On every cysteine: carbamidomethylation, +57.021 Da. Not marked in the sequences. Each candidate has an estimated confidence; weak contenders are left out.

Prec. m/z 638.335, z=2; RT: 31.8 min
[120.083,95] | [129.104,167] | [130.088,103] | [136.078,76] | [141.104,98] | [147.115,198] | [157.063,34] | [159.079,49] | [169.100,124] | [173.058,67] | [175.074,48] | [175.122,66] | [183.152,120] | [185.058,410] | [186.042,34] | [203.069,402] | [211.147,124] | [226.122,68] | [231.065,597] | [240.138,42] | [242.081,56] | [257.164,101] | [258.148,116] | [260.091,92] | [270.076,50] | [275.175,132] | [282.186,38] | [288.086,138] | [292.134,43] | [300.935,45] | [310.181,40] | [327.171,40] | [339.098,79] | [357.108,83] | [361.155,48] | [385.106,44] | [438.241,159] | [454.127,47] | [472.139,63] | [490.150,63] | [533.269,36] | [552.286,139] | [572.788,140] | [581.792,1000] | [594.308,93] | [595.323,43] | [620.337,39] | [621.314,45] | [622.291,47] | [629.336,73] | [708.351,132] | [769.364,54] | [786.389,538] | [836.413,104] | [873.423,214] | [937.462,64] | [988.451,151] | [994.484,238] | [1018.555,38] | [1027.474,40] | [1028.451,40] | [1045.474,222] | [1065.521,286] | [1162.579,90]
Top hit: IPAGTQNGTNFR - very strong
Calculated monoisotopic mass: 1274.6367 Da | Intensity explained: 33% | Backbone bonds with an ion: 8 of 11 | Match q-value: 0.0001 | Protein: Chaperone protein DnaJ (dnaJ, A0A1D2LEQ7) | Organism: Brochothrix thermosphacta
Assignments:
ion	m/z
y1	175.122
y5	594.308
y6	708.351
y7	836.413
y8	937.462
y9	994.484
y10	1065.521
y10++	533.269
y11	1162.579
y11++	581.792
b2	211.147
b3	282.186
y11-H2O++	572.788
a2	183.152
int(PAG)	226.122
int(PAGT)	327.171
immonium F	120.083
Probably mixed in: DDGNSFSNYQK [z=2] - y1 147.115, b2 231.065, y2 275.175, b3 288.086, y3 438.241, y4 552.286, y6 786.389, y7 873.423

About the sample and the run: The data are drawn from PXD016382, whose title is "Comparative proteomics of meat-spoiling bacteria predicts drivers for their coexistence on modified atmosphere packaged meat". Sample details: material: bacterial cells; medium: meat simulation medium; time: exponential growth phase. The protease here was trypsin. Measured on Q Exactive HF-X (HCD).